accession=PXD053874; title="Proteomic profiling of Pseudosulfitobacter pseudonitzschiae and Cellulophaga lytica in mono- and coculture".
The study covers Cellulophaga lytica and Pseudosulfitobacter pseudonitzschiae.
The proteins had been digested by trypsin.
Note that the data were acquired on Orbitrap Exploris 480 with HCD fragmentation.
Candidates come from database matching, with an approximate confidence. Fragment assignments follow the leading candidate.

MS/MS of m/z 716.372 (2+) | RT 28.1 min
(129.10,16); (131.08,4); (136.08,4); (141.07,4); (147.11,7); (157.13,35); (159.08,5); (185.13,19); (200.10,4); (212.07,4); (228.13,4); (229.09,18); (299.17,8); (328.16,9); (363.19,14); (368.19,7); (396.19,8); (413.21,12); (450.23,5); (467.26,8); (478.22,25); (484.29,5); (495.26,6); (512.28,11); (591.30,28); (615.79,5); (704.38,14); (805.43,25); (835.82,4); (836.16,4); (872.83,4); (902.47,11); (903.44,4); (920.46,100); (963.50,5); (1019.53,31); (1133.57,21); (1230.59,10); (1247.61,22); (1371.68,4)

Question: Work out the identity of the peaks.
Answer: 129.10 y1-H2O; 147.11 y1; 157.13 a2; 185.13 b2; 228.13 LN internal; 229.09 NN internal; 299.17 b3; 328.16 NNV internal; 363.19 y3; 396.19 b4-NH3; 413.21 b4; 478.22 y4; 484.29 a5; 495.26 b5-NH3; 512.28 b5; 591.30 y5; 615.79 y11-NH3++; 704.38 y6; 805.43 y7; 903.44 y8-NH3; 920.46 y8; 1019.53 y9; 1133.57 y10; 1230.59 y11-NH3; 1247.61 y11

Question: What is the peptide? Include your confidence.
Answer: ALNNVDTIIDSEK
Match confidence: 0.99

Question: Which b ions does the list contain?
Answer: b2, b3, b4 and b5.

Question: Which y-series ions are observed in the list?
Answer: y1, y3, y4, y5, y6, y7, y8, y9, y10 and y11.

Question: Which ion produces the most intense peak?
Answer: The peak at m/z 920.46 is the ion y8, which here means the last 8 residues (DTIIDSEK), charge 1+.

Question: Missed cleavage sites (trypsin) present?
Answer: Missed sites: 0.